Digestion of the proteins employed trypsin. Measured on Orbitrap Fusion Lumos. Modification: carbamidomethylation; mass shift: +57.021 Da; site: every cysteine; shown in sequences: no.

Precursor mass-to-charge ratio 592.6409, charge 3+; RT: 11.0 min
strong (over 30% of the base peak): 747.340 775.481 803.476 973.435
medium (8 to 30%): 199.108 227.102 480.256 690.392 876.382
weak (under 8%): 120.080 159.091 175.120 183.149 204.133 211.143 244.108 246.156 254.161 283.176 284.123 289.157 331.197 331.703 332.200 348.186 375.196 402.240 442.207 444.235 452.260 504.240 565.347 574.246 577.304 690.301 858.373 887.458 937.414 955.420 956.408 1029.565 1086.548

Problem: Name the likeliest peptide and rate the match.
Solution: PRPELPLPEGWEEAR
Match probability: 90%
Could also be: PRPEPLLPEGWEEAR (5%)
These differ by one swap of neighbours.

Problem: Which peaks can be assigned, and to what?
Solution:
y1	175.120
y2	246.156
y3	375.196
y4	504.240
y6	747.340
y7	876.382
y8	973.435
b2	254.161
b4	480.256
b6	690.392
b7	803.476
b7(2+)	402.240
b9	1029.565
y4-NH3(2+)	244.108
y7-H2O	858.373
y8-H2O	955.420
y8-NH3	956.408
a4	452.260
a7	775.481
int(LP-CO)	183.149
int(PE-CO)	199.108
int(LP)	211.143
int(PE)	227.102
int(PEG)	284.123
Imm-W	159.091

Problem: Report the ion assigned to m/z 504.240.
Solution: m/z 504.240 represents y4, namely the last 4 residues (EEAR), charge 1+.